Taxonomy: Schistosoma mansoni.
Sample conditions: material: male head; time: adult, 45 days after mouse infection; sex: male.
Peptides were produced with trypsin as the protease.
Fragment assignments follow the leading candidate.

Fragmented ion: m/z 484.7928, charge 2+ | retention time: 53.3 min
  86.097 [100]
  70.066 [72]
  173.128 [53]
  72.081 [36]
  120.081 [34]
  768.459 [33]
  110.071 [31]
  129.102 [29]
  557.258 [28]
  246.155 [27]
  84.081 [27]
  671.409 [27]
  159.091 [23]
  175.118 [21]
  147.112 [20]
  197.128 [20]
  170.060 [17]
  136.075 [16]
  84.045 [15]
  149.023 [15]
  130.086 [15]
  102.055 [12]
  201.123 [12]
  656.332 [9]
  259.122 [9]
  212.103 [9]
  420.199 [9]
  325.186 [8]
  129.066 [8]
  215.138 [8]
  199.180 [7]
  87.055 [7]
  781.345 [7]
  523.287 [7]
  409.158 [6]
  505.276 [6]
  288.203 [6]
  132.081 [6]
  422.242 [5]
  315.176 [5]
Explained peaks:
m/z 147.112: y1 +K
m/z 671.409: y6
m/z 768.459: y7 +P
m/z 201.123: b2 +SL
m/z 129.102: y1-H2O
m/z 130.086: y1-NH3
m/z 173.128: a2
m/z 197.128: LT-H2O internal
m/z 212.103: PN internal
m/z 215.138: LT internal
m/z 325.186: PNL internal
m/z 422.242: LPPN internal
m/z 523.287: PPNLT internal
m/z 70.066: imm(P)
m/z 72.081: imm(V)
m/z 84.081: imm(K-NH3)
m/z 86.097: imm(L/I)
m/z 87.055: imm(N)
Peptide: SLPPNLTVK, probability 90%
PTMs: none; Monoisotopic mass: 967.5702 Da; Precursor error: +0.8 ppm; From protein: Large ribosomal subunit protein eL38 (A0A5K4FC25); Protein positions: 59-67; Species: Schistosoma mansoni; Precursor neutral mass: 967.571 Da